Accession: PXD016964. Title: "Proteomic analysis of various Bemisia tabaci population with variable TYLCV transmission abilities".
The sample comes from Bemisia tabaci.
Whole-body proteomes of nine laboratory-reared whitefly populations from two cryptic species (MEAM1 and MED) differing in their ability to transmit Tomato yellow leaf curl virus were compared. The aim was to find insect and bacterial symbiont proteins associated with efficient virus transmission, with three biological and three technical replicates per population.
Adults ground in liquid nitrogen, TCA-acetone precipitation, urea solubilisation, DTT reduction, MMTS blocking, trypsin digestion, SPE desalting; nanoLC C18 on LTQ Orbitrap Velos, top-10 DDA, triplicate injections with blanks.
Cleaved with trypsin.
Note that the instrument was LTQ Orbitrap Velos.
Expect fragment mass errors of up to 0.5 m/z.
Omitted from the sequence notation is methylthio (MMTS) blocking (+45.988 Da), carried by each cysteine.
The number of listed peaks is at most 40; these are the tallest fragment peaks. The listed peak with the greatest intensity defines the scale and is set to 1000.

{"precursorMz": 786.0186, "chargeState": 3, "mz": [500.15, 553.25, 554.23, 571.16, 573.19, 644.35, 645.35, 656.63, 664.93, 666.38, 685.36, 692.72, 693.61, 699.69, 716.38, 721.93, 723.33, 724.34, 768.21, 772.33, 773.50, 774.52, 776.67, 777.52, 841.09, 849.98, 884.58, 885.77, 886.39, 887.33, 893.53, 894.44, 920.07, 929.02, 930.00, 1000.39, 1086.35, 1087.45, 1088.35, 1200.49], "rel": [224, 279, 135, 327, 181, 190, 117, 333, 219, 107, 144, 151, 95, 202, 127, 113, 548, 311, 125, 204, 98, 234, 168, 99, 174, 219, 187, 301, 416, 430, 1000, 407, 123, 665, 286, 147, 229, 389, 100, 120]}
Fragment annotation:
893.53,y16²⁺
929.02,y17²⁺
887.33,a8
656.63,b11²⁺
571.16,b5
553.25,b5-H2O
500.15,b4
664.93,y12²⁺
849.98,y15²⁺
772.33,y7
644.35,y6
573.19,y5
1000.39,a9
554.23,b5-H2O M+1
768.21,b7-H2O
920.07,y17-H2O²⁺
773.50,y7 M+1
Best candidate: [-17.0265]-QMEQASQELHFNSAQASSHSR
Confidence: 90%
Modifications: cyclisation to pyroglutamate on the N-terminus | Precursor mass error: +1.8 ppm | Matched intensity: 49% | Backbone bonds with an ion: 8 of 20 | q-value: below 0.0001 | Neutral mass: 2355.034 Da | Order not shown by the fragments: Q1-Q4, Q7-L9, H10-F11, N12-A14, S17-R21